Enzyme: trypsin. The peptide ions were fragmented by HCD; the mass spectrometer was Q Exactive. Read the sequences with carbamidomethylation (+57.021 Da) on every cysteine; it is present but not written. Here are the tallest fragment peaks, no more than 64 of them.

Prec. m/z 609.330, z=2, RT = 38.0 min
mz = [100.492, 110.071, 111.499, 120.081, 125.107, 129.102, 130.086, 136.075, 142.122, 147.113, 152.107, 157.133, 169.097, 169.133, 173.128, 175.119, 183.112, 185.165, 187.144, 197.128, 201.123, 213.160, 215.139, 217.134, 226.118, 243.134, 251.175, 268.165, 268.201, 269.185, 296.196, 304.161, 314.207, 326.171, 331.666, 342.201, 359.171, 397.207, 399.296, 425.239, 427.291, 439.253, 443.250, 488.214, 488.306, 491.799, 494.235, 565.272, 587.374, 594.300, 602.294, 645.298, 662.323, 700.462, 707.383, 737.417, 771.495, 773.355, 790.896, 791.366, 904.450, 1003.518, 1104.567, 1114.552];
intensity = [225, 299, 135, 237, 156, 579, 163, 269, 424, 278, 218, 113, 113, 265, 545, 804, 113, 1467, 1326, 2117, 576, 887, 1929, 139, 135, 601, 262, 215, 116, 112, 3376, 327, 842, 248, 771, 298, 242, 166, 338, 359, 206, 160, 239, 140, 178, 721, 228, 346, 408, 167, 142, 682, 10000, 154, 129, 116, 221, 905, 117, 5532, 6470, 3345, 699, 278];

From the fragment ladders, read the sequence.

The precursor at m/z 609.330, charge 2+, has a neutral mass of 1216.645 Da.

The y ions, taken from the C-terminus, build up from water plus a proton (19.018):
y1 175.119: +156.101 = R
y2 304.161: +129.042 = E
y3 494.235: +190.074 = W(+3.99)
y4 565.272: +71.037 = A
y5 662.323: +97.051 = P
y6 791.366: +129.043 = E
y7 904.450: +113.084 = L/I
y8 1003.518: +99.068 = V
y9 1104.567: +101.049 = T
Mass difference, last y ion to MH+: 113.09 = L/I

The b series is read from the N-terminus and starts from a proton (1.007):
b2 215.139: +214.132 = a gap that fits L/I + T (order open)
b3 314.207: +99.068 = V
b4 427.291: +113.084 = L/I

Record: peptide LTVIEPAW[Trp->Kynurenin]ER, matched; mass 1216.645 Da, calculated. The masses do not tell L from I, so that choice is not read from the ladders.

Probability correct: 0.90
Explained peaks: 169.10 is int. PA | 173.13 is int. TV-CO | 175.12 is y1 | 183.11 is int. TV-H2O | 185.17 is int. VI-CO | 187.14 is a2 | 197.13 is b2-H2O | 201.12 is int. TV | 213.16 is int. VI | 215.14 is b2 | 243.13 is int. IE | 296.20 is b3-H2O | 304.16 is y2 | 314.21 is b3 | 331.67 is y5++ | 342.20 is int. VIE | 359.17 is int. PAW[Trp->Kynurenin] | 399.30 is a4 | 427.29 is b4 | 439.25 is int. VIEP | 443.25 is int. TVIE | 488.21 is int. EPAW[Trp->Kynurenin] | 494.24 is y3 | 565.27 is y4 | 645.30 is y5-NH3 | 662.32 is y5 | 773.36 is y6-H2O | 791.37 is y6 | 904.45 is y7 | 1003.52 is y8 | 1104.57 is y9